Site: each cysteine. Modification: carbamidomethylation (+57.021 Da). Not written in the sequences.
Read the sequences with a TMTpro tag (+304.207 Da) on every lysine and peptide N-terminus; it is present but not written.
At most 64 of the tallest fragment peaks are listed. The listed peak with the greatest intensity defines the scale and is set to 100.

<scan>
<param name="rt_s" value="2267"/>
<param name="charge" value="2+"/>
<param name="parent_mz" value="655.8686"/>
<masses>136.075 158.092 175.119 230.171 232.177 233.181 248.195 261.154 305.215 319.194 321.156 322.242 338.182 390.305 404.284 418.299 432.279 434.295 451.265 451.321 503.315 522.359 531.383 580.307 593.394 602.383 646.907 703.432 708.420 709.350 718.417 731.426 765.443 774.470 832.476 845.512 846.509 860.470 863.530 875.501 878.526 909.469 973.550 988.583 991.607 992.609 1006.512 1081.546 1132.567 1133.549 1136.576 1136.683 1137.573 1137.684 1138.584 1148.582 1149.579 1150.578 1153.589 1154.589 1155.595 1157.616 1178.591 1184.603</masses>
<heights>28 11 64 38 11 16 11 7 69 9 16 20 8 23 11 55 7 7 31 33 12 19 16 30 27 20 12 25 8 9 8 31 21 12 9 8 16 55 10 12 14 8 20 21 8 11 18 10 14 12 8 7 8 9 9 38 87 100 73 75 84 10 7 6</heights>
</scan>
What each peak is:
136.075,Imm-Y
158.092,y1-NH3
175.119,y1
305.215,tag ion
321.156,y2-NH3
338.182,y2
451.265,y3
503.315,b2
580.307,y4
602.383,b3
703.432,a4
709.350,y5
731.426,b4
832.476,a5
860.470,b5
909.469,y7
973.550,b6
Possible peptides:
1. PTVEELYR, 99%
Mods: only the fixed ones
Precursor mass error: +1.8 ppm
Bonds covered: 7 of 7
Protein: Apoptosis inhibitor 5 (API5, Q9BZZ5)
Taxon: Homo sapiens
Residues the ladder does not order: none

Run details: The material is from Homo sapiens. The sample: material: cells. Proteolysis was carried out with trypsin. Which fragmentation method? HCD.